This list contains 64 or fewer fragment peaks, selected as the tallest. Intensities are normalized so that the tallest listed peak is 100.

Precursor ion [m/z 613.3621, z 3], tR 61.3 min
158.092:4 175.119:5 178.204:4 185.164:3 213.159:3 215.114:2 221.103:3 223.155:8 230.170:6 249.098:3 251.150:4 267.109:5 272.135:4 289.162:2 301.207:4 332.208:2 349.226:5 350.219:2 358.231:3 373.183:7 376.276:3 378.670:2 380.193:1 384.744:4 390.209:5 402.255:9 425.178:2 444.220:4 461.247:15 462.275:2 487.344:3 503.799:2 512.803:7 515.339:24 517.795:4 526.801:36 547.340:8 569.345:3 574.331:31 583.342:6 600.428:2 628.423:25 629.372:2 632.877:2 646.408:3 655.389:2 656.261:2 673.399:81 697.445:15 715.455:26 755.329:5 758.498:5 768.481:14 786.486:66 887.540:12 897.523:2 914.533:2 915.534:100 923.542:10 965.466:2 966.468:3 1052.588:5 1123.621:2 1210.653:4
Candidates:
1. (tmt)-ATLLSAEHIVIATGGR (prob. 99%)
Mods: a TMT 6/10/11-plex tag on the N-terminus
Molecular formula: C78[13C]4H141N22[15N]O24
Monoisotopic mass: 1837.0624 Da
Intensity explained: 90%
Taxon: Mus musculus
Measured neutral mass: 1837.064 Da
Ion assignments: 175.12 (y1) | 289.16 (y3) | 390.21 (y4) | 461.25 (y5) | 574.33 (y6) | 673.40 (y7) | 923.54 (y9) | 462.28 (y9(2+)) | 1123.62 (y11) | 1210.65 (y12) | 301.21 (b1) | 402.26 (b2) | 515.34 (b3) | 628.42 (b4) | 715.46 (b5) | 786.49 (b6) | 915.53 (b7) | 1052.59 (b8) | 526.80 (b8(2+)) | 583.34 (b9(2+)) | 632.88 (b10(2+)) | 158.09 (y1-NH3) | 215.11 (y2-NH3) | 272.14 (y3-NH3) | 373.18 (y4-NH3) | 444.22 (y5-NH3) | 655.39 (y7-H2O) | 697.45 (b5-H2O) | 768.48 (b6-H2O) | 897.52 (b7-H2O) | 517.80 (b8-H2O(2+)) | 487.34 (a3) | 600.43 (a4) | 758.50 (a6) | 887.54 (a7) | 185.16 (int. IV-CO) | 213.16 (int. IV) | 223.16 (int. HI-CO) | 249.10 (int. EH-H2O) | 251.15 (int. HI) | 267.11 (int. EH) | 350.22 (int. HIV) | 380.19 (int. EHI) | 425.18 (int. SAEH) | 230.17 (whole tag)

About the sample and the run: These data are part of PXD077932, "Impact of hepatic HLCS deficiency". Species: Mus musculus. The sample: run type: fraction series; material: liver; genotype: Hlcs floxed; time: 24 h fasted; tmt mix: eGFP-injected control and iCre-injected Hlcs liver knockout; fraction: 10. Digest: trypsin. Instrument: Orbitrap Fusion Lumos, HCD.